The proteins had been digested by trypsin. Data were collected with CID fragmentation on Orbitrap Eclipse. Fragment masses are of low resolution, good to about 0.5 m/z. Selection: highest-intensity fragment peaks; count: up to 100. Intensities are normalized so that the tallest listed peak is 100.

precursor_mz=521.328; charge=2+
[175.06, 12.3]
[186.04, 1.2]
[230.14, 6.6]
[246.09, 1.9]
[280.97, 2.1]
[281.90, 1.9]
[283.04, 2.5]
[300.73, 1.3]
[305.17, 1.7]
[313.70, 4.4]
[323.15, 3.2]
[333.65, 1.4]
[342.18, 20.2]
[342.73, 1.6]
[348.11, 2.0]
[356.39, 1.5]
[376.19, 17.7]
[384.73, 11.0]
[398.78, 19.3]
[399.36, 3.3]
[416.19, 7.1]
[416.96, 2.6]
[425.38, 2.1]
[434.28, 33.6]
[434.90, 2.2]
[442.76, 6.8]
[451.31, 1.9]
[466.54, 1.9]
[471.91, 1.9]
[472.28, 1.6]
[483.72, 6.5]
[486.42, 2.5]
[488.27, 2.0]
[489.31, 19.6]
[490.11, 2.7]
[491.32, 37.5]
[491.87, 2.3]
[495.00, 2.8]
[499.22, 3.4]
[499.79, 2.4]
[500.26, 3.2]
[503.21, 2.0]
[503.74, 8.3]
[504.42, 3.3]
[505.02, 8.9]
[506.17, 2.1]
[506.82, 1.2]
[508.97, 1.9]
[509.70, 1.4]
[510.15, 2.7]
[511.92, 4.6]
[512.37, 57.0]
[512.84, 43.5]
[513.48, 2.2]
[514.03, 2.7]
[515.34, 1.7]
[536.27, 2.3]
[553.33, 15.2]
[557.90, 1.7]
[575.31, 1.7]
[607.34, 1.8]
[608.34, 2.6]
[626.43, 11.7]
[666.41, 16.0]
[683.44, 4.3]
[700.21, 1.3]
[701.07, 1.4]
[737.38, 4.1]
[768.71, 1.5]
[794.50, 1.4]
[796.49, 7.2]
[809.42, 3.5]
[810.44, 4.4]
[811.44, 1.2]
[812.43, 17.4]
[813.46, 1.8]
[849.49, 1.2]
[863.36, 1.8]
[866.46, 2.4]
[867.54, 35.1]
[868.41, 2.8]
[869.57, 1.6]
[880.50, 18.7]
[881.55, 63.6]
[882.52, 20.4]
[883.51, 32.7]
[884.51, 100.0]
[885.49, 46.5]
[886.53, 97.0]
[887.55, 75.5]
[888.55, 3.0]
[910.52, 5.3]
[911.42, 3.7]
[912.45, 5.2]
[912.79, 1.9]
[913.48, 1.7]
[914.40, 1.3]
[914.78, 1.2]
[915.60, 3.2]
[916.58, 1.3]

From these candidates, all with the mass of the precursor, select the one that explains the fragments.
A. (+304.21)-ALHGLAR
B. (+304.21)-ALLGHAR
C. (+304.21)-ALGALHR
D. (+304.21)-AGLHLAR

A; (+304.21)-ALHGLAR.

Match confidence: firm, 99%
Identified fragments: 175.06 is y1+, 416.19 is y4+, 553.33 is y5+, 666.41 is y6+, 376.19 is b1+, 489.31 is b2+, 626.43 is b3+, 683.44 is b4+, 796.49 is b5+, 398.78 is b5++, 867.54 is b6+, 434.28 is b6++, 536.27 is y5-NH3+, 608.34 is b3-H2O+, 342.18 is y3-NH3+ or b4++, 512.37 is p-H2O++, 490.11 is b2+ isotope, 868.41 is b6+ isotope